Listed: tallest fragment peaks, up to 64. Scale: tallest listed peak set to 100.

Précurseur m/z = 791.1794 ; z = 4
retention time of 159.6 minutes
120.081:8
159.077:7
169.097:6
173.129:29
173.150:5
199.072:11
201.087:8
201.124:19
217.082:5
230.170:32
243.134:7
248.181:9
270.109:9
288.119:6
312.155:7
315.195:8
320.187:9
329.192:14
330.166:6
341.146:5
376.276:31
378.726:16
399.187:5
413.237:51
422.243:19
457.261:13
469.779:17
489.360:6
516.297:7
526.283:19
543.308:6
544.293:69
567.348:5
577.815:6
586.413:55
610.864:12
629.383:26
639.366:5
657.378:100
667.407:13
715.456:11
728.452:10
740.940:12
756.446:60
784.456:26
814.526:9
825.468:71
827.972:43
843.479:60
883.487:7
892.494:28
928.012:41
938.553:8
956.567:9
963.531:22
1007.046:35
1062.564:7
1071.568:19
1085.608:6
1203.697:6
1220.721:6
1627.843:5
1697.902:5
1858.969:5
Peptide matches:
1) [TMT6plex]-M[Oxidation]GSSLVSIESAAESSFLSYRVEPLK[TMT6plex] (99%)
Elemental formula: C134[13C]8H231N31[15N]2O45S
Intensity explained: 65%
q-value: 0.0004
Measured neutral mass: 3160.688 Da
Residues whose order the peaks leave open: M1-I8, Y19-R20
What each peak is: 120.081 -> immonium F | 230.170 -> whole tag | 270.109 -> int. ESA-H2O | 288.119 -> int. ESA | 312.155 -> int. SIE-H2O | 330.166 -> int. SIE | 376.276 -> y1 | 457.261 -> b3-CH4SO | 489.360 -> y2 | 544.293 -> b4-CH4SO | 567.348 -> y7++ | 586.413 -> y3 | 610.864 -> y8++ | 657.378 -> b5-CH4SO | 667.407 -> y9++ | 715.456 -> y4 | 740.940 -> y10++ | 756.446 -> b6-CH4SO | 784.456 -> y11++ | 814.526 -> y5 | 827.972 -> y12++ | 843.479 -> b7-CH4SO | 883.487 -> y13-H2O++ | 892.494 -> y13++ | 928.012 -> y14++ | 956.567 -> b8-CH4SO | 963.531 -> y15++ | 1007.046 -> y16++ | 1062.564 -> y17-H2O++ | 1071.568 -> y17++ | 1085.608 -> b9-CH4SO | 1203.697 -> y8-NH3 | 1220.721 -> y8

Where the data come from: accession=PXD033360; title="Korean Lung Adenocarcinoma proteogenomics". Sample origin: Homo sapiens. Experimental condition: material: lung tissue; clinical group: never-smoker lung adenocarcinoma without EGFR or ALK alteration; extract: tryptic peptides, high-pH reversed-phase fraction, global proteome; fraction: 5. Digestion protease: trypsin. For these measurements the instrument was Q Exactive and fragmentation was done by HCD.